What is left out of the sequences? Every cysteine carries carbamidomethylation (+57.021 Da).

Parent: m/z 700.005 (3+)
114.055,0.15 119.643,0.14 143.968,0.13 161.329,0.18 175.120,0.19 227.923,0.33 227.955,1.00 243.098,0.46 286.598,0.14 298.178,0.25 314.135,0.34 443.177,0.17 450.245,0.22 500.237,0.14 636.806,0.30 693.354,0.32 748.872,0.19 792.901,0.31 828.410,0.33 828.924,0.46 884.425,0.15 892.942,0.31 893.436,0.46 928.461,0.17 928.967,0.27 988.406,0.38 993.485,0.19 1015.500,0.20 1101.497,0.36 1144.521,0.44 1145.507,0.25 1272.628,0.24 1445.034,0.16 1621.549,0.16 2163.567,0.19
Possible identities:
  [Acetyl]-AEAEAAQLKEEGNQHFQR - 99%
Modifications: acetylation on the N-terminus
Elemental formula: C88H136N28O32
Calculated mass: 2096.9875 Da
Intensity explained: 52%
Bonds covered: 10 of 17
Precursor neutral mass: 2096.993 Da
Marked peaks: b1 114.06, y1 175.12, b2 243.10, b3 314.14, b4 443.18, y3 450.25, y10++ 636.81, y11++ 693.35, y12-NH3++ 748.87, y13++ 792.90, y14++ 828.41, y15-NH3++ 884.43, y15++ 892.94, y15++ isotope 893.44, y16++ 928.46, y16++ isotope 928.97, y9 1144.52, y10 1272.63

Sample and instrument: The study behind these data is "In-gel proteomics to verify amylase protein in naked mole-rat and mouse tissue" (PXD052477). The study's record names Mus musculus and Heterocephalus glaber. Sample details: extract: in-gel tryptic digest. The sample was digested using trypsin. Data were collected with HCD fragmentation on Orbitrap Exploris 480.